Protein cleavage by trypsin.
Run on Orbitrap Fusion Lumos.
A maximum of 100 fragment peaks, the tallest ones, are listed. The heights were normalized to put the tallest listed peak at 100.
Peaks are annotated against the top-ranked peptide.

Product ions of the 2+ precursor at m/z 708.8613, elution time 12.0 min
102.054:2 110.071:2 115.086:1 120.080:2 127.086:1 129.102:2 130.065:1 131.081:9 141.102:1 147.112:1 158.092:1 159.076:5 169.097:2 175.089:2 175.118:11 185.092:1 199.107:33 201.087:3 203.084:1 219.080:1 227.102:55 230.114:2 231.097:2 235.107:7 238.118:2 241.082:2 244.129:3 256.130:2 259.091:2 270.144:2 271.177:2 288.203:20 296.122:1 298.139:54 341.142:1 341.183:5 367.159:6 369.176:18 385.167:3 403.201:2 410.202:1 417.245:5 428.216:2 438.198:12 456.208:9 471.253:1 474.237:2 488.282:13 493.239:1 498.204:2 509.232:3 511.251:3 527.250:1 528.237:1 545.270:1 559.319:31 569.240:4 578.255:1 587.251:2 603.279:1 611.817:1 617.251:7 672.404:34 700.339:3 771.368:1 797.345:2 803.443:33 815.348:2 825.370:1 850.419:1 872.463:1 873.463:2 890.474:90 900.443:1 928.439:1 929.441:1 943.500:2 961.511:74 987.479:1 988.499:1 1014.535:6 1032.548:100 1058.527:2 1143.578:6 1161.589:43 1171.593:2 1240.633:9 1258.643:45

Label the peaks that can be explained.
mz,ion
175.118,y1
288.203,y2
417.245,y3
488.282,y4
559.319,y5
672.404,y6
803.443,y7
890.474,y8
961.511,y9
1032.548,y10
1161.589,y11
1258.643,y12
159.076,b2
256.130,b3
385.167,b4
456.208,b5
527.250,b6
929.441,b10
158.092,y1-NH3
271.177,y2-NH3
471.253,y4-NH3
872.463,y8-H2O
943.500,y9-H2O
1014.535,y10-H2O
1143.578,y11-H2O
1240.633,y12-H2O
238.118,b3-H2O
367.159,b4-H2O
438.198,b5-H2O
509.232,b6-H2O
131.081,a2
428.216,a5
141.102,AP-CO internal
169.097,AP internal
199.107,PE-CO internal
201.087,EA internal
219.080,SM internal
227.102,PE internal
230.114,AAS internal
298.139,APE internal
369.176,APEA internal
403.201,ASML internal
587.251,PEAASM internal
102.054,imm(E)
873.463,y8-H2O isotope

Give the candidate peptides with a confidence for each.
SAPEAASMLAAELR - high, 99%

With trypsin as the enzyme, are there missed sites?
Zero.